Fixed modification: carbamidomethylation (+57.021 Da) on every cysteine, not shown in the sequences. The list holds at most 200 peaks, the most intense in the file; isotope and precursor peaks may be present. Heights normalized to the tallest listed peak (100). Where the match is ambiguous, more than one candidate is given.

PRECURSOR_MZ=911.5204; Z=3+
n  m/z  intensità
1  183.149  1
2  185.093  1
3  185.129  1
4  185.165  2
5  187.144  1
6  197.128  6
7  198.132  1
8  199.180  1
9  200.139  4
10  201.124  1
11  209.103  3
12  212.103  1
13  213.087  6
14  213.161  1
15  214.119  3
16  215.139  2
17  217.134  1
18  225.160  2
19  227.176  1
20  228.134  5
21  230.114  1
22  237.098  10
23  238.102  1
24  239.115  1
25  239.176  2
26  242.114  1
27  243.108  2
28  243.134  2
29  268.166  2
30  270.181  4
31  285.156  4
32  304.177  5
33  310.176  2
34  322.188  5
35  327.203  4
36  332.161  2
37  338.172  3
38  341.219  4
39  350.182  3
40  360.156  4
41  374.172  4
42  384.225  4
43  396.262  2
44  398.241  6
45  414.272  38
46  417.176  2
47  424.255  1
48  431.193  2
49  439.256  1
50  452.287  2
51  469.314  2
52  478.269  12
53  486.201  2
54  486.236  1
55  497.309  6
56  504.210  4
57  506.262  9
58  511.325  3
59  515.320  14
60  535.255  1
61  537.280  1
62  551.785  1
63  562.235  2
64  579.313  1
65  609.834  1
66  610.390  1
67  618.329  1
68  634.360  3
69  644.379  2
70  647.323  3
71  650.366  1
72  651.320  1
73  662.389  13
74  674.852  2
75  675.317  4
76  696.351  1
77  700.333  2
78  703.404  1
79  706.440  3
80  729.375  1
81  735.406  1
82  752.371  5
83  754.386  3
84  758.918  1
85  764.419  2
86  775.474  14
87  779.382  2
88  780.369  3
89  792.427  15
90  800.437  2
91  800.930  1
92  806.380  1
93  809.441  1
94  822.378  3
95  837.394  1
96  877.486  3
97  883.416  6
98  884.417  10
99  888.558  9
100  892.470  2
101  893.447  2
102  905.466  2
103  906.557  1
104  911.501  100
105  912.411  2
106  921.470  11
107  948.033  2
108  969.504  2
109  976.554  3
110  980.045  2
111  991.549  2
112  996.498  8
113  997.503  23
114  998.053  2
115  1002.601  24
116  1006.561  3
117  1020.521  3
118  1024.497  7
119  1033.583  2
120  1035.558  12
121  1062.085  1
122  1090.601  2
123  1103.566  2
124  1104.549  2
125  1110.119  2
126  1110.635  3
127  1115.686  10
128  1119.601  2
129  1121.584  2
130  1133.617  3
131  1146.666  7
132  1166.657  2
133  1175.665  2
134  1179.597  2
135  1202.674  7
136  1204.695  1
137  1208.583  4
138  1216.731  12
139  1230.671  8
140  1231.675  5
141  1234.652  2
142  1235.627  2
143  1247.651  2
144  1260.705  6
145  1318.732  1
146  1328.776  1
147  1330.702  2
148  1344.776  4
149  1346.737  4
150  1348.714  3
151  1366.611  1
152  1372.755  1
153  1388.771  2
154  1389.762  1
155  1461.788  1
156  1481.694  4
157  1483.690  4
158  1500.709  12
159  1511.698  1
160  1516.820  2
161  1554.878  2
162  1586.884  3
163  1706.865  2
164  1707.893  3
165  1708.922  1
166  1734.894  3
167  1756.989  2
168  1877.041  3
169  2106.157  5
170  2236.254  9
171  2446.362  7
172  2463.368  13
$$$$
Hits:
1. VAVNLLQTHGLNQQTINLLFTPGLK - 99%
Mods: none; Molecular formula: C124H206N34O35; Precursor error: +0.3 ppm; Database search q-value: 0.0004; Source protein: U3 small nucleolar RNA-associated protein 22 (UTP22, P53254); Order not fixed by the main ion series: V1-V3, T8-H9, P22-K25
What each peak is: 268.166 int(PGL), 270.181 b(3), 285.156 int(AVN), 327.203 int(VNL), 341.219 int(NLL), 384.225 b(4), 396.262 y(4)-H2O, 398.241 int(AVNL), 414.272 y(4), 469.314 a(5), 497.309 b(5), 515.320 y(5), 610.390 b(6), 644.379 y(6)-H2O, 662.389 y(6), 758.918 b(14)++, 775.474 y(7), 800.437 b(15)-H2O++, 809.441 b(15)++, 888.558 y(8), 976.554 b(9), 998.053 y(18)++, 1002.601 y(9), 1033.583 b(10), 1062.085 y(19)++, 1110.119 y(20)-NH3++, 1115.686 y(10), 1146.666 b(11), 1166.657 y(21)-NH3++, 1216.731 y(11), 1260.705 b(12), 1344.776 y(12), 1388.771 b(13), 1516.820 b(14), 1586.884 y(14), 1756.989 y(16), 1877.041 y(17)-NH3, 2106.157 y(19)-NH3, 2236.254 y(20), 2446.362 y(22)-NH3, 2463.368 y(22)

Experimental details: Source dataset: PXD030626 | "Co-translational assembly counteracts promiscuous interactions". The sample derives from Saccharomyces cerevisiae. Conditions of this sample: material: affinity pull-down eluate. Proteins were subjected to digestion with trypsin. Acquisition instrument: Orbitrap Fusion Lumos. Where isotope peaks gave a fragment's charge, it was converted to its singly charged m/z.